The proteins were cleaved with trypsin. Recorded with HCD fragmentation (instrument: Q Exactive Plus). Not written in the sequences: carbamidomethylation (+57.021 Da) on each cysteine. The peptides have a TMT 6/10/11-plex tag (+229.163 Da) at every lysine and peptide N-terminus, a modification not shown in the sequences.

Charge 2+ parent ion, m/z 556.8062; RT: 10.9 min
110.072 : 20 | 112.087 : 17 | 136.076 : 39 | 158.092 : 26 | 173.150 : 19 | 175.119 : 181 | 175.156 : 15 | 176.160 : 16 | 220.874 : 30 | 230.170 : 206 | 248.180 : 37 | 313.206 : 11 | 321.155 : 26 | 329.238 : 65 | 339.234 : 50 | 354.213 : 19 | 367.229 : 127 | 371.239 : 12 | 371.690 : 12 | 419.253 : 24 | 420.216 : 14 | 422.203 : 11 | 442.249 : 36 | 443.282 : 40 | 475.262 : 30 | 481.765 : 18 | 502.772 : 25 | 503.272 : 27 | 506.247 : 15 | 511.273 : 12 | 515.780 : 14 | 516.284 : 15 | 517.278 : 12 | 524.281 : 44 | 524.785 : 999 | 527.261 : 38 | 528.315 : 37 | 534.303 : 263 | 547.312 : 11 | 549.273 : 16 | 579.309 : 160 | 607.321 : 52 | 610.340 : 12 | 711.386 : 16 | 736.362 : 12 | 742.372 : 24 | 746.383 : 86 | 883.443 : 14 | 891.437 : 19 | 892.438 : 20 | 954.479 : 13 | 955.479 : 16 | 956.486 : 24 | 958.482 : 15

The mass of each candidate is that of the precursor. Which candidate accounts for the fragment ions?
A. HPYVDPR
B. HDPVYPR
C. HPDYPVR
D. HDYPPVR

C
Count of matched b and y ions: 3 for A, 5 for B, 9 for C and 7 for D.

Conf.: high
Assignments:
* 110.072 = immonium H
* 112.087 = immonium R-NH3
* 136.076 = immonium Y
* 158.092 = y1-NH3
* 175.119 = y1
* 230.170 = tag ion
* 339.234 = a1
* 354.213 = y3-NH3
* 367.229 = b1
* 371.239 = y3
* 371.690 = b4^2
* 420.216 = b5^2
* 517.278 = y4-NH3
* 534.303 = y4
* 579.309 = b3
* 742.372 = b4
* 746.383 = y6